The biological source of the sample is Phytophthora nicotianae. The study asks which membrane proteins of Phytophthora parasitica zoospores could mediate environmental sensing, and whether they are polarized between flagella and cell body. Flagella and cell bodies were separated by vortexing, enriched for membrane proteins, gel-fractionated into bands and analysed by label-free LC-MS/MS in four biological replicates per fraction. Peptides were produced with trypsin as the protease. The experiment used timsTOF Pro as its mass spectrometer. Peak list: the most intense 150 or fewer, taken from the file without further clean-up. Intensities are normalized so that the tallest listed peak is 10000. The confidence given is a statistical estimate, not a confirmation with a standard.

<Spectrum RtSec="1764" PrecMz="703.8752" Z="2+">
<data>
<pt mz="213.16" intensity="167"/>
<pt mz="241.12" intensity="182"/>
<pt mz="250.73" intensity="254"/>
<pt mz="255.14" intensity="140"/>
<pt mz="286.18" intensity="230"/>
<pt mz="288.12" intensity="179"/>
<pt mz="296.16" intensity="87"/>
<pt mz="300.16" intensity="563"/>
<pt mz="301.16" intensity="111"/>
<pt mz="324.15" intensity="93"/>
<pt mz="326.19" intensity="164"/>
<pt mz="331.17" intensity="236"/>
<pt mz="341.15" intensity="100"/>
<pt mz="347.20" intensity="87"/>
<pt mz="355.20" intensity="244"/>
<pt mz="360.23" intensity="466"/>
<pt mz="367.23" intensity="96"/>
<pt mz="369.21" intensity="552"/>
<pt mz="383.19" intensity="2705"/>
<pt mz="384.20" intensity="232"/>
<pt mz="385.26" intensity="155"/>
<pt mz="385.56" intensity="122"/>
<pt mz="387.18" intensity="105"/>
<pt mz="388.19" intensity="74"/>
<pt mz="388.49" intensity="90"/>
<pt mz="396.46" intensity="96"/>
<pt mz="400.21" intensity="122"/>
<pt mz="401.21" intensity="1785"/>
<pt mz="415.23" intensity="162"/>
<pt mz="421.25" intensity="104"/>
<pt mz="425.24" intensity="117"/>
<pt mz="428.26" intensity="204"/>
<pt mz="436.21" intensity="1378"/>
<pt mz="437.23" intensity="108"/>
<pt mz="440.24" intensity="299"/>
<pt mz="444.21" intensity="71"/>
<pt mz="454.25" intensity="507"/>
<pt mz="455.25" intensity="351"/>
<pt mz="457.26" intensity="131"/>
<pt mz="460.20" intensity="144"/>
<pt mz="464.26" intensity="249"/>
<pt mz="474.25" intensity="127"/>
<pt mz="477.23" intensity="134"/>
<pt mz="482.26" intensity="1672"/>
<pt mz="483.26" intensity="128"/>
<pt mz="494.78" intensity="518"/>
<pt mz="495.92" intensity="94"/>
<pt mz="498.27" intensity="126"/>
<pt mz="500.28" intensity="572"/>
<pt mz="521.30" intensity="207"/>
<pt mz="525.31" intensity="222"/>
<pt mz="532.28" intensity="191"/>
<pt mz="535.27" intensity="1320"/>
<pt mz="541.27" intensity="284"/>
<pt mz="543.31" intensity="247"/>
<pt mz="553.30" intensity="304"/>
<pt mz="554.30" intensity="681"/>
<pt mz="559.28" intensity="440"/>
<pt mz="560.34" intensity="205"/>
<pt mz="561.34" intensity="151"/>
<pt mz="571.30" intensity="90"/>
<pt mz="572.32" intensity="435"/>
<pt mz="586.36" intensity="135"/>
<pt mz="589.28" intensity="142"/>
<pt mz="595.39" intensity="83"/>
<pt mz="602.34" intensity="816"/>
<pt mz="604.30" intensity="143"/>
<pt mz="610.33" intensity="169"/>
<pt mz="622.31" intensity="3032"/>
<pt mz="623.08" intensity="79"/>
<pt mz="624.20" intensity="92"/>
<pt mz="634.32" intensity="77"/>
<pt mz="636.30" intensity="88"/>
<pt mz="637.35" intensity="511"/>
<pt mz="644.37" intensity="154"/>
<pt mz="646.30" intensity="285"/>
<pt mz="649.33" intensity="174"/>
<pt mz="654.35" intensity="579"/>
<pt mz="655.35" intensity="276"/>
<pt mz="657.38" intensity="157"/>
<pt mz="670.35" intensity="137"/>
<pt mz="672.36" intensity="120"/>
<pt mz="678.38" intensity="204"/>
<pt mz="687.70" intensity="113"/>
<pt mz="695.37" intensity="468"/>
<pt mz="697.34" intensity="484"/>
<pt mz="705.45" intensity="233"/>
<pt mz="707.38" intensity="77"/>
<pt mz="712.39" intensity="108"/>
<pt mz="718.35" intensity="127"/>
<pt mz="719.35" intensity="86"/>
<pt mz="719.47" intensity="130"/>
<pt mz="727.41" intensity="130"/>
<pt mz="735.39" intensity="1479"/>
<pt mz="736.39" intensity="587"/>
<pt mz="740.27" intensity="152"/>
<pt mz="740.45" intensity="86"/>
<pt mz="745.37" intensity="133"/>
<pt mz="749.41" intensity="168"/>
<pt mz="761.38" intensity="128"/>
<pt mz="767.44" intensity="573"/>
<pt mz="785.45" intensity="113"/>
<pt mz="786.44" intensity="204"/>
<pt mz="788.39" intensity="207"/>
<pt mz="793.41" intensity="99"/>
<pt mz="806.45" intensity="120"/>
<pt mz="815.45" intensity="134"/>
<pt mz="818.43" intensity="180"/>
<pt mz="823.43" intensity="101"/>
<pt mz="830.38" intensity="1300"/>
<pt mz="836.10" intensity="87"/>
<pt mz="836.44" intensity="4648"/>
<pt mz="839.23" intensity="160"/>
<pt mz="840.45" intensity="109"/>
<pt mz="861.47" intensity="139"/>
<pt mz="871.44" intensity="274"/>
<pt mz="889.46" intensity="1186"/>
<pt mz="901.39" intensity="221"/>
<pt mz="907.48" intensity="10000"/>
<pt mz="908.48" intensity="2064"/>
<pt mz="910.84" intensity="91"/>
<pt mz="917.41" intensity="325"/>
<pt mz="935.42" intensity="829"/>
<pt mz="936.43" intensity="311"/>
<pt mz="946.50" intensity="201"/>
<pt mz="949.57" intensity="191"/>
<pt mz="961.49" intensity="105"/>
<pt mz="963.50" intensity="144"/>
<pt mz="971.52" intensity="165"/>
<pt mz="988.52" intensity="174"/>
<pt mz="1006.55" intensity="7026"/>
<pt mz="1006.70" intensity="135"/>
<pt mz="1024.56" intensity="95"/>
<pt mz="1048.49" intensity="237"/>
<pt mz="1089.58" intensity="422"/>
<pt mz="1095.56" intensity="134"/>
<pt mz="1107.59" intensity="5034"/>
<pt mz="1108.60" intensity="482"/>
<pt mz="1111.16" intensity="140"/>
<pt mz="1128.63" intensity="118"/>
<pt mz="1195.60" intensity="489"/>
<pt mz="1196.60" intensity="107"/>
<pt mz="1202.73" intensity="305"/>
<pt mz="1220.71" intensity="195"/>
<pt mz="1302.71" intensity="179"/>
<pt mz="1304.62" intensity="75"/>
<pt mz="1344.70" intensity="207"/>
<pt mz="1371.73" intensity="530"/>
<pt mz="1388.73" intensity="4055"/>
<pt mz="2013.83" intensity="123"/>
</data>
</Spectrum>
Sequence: N[Deamidated]ALTVATLSVSSDK
Estimated confidence: high
Other possibilities: none
Modifications: deamidation on N1; Mass error: +4.1 ppm; Residues whose order the peaks leave open: N1-L3, S11-K14
Assigned peaks:
* 436.21 = y4
* 535.27 = y5
* 622.31 = y6
* 735.39 = y7
* 836.44 = y8
* 907.48 = y9
* 454.25 = y9^2
* 1006.55 = y10
* 1107.59 = y11
* 554.30 = y11^2
* 300.16 = b3
* 401.21 = b4
* 500.28 = b5
* 672.36 = b7
* 785.45 = b8
* 331.17 = y3-H2O
* 604.30 = y6-H2O
* 718.35 = y7-NH3
* 818.43 = y8-H2O
* 889.46 = y9-H2O
* 988.52 = y10-H2O
* 494.78 = y10-H2O^2
* 1089.58 = y11-H2O
* 637.35 = y13-H2O^2
* 383.19 = b4-H2O
* 482.26 = b5-H2O
* 553.30 = b6-H2O
* 654.35 = b7-H2O
* 767.44 = b8-H2O
* 695.37 = parent-NH3^2
* 286.18 = ALT internal
* 384.20 = b4-H2O isotope
* 483.26 = b5-H2O isotope
* 655.35 = b7-H2O isotope
* 719.35 = y7-NH3 isotope
* 736.39 = y7 isotope
* 908.48 = y9 isotope
* 1108.60 = y11 isotope